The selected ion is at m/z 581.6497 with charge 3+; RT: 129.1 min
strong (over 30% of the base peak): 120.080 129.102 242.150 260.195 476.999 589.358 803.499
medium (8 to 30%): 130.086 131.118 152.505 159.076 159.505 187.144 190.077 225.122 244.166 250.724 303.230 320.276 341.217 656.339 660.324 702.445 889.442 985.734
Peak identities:
  260.195 y2
  589.358 y5
  702.445 y6
  803.499 y7
  242.150 b2
  341.217 b3
  129.102 y1-H2O
  130.086 y1-NH3
  225.122 b2-NH3
Putative peptide: IQVGANDNQTITIDLK (fairly high)
Modifications: none
Elemental formula: C74H127N21O27
Mass error: +3.6 ppm
Matched intensity: 57%
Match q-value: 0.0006
Source protein: Flagellin (fliC, P04949)
Protein positions: 146-161
Precursor neutral mass: 1741.927 Da
Order taken from the database: I1-Q2, G4-Q9, T12-D14, L15-K16

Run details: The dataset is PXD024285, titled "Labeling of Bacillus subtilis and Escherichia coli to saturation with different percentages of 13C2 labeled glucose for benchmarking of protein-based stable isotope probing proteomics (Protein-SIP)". The study covers Escherichia coli and Bacillus subtilis subsp. subtilis 6051-HGW. Experimental condition: strain: K12; material: cells; medium: M9 minimal medium with glucose; treatment: glucose-2-13C labeling; dose: 0% 13C2 glucose (natural abundance). Digestion of the proteins employed trypsin. Instrument: Q Exactive Plus; fragmentation: HCD.